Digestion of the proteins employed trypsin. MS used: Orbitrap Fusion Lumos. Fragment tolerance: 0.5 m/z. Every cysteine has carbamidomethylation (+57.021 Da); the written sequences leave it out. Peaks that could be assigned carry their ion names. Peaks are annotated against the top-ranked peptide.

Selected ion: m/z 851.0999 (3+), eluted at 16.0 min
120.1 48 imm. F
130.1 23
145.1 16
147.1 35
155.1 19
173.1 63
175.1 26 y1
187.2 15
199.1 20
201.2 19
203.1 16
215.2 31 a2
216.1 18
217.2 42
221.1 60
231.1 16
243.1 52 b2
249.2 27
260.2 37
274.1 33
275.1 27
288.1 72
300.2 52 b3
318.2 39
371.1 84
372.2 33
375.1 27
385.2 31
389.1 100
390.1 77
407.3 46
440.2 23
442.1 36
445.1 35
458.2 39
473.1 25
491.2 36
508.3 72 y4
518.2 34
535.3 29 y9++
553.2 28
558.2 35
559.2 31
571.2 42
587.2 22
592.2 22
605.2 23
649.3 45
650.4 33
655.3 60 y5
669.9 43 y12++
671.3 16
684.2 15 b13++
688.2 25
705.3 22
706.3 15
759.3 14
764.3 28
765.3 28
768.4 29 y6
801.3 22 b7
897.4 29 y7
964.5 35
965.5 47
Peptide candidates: {"IEGLLCDVTLVPGDGDEIFPVHR": "90%"}
Monoisotopic mass: 2550.2788 Da | Share of listed intensity explained: 23% | Cleavages seen: 11 of 22 | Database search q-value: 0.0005 | Precursor neutral mass: 2550.278 Da